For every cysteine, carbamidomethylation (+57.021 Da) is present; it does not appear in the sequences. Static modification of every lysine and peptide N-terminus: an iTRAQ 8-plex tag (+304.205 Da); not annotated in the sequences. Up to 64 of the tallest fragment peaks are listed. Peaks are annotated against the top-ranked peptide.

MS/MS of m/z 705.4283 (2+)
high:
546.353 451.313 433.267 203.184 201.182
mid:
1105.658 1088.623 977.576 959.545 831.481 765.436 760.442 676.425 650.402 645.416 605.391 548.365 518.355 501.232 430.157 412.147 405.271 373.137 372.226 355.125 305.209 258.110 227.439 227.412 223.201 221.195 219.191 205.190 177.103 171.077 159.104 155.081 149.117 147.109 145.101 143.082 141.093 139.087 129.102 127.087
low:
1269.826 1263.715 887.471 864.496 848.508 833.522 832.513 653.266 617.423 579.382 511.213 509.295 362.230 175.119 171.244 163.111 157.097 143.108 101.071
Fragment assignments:
imm(Q)	101.07
tag ion	305.21
a1	405.27
b1	433.27
y1	451.31
a2	518.36
b2	546.35
y2	579.38
a3	617.42
b3	645.42
y3	650.40
b4	760.44
y4	765.44
b5	831.48
y5	864.50
b6	959.55
y6	977.58
Proposed sequence: QLVDAQK [99%]
Modified residues: only the fixed ones
Precursor error: -5.6 ppm
Share of listed intensity explained: 33%
Cleavages seen: 6 of 6
Neutral mass: 1408.842 Da
Stretches of unproven order: none

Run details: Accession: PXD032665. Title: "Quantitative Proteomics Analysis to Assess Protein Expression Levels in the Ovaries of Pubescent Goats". Source species: Capra hircus. Conditions of this sample: strain: Anhui white goat; material: ovary; itraq mix: prepubertal and pubertal ovaries. The protease here was trypsin. The instrument used was Q Exactive HF.